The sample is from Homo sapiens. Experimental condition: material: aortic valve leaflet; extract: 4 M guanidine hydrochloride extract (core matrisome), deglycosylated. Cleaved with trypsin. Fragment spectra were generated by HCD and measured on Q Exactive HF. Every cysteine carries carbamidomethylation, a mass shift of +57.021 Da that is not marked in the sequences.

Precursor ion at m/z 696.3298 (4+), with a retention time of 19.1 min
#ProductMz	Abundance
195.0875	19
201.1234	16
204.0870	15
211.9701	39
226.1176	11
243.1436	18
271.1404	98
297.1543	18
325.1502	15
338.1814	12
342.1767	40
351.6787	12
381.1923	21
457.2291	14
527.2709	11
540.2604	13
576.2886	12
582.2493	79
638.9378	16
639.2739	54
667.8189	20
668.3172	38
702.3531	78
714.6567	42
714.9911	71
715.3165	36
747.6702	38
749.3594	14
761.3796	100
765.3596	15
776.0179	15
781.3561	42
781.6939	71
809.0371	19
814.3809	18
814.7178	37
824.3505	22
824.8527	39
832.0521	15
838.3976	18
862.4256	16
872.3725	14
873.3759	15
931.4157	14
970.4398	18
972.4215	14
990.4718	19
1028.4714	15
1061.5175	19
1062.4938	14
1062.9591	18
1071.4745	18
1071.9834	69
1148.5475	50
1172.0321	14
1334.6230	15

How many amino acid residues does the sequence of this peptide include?
25 residues.

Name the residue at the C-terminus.
Arginine, written R.

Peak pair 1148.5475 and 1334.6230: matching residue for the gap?
The gap amounts to 186.0755; the matching residue is tryptophan (W) at residue mass 186.0793.

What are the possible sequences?
GNVAVTVSGHTCQHWSAQTPHTHNR, very strong

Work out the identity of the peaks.
- y4, 527.2709
- y6, 761.3796
- y6++, 381.1923
- y7, 862.4256
- y8, 990.4718
- y9, 1061.5175
- y10, 1148.5475
- y11, 1334.6230
- y11++, 667.8189
- y18++, 1071.4745
- y18+++, 714.6567
- y19+++, 747.6702
- y20+++, 781.3561
- y21+++, 814.3809
- b3, 271.1404
- b4, 342.1767
- b23+++, 832.0521
- y18-NH3++, 1062.9591
- b4-NH3, 325.1502
- a3, 243.1436
- y18+++ isotope, 714.9911
- y20+++ isotope, 781.6939
- y21+++ isotope, 814.7178

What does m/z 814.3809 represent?
Assignment for m/z 814.3809: y21+++, i.e. the last 21 residues (VTVSGHTCQHWSAQTPHTHNR), charge 3+.

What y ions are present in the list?
y4, y6, y7, y8, y9, y10, y11, y18, y19, y20 and y21.

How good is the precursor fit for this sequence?
The m/z calculates to 696.3298, so the error is 0.0 ppm.

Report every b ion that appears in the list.
b3, b4 and b23.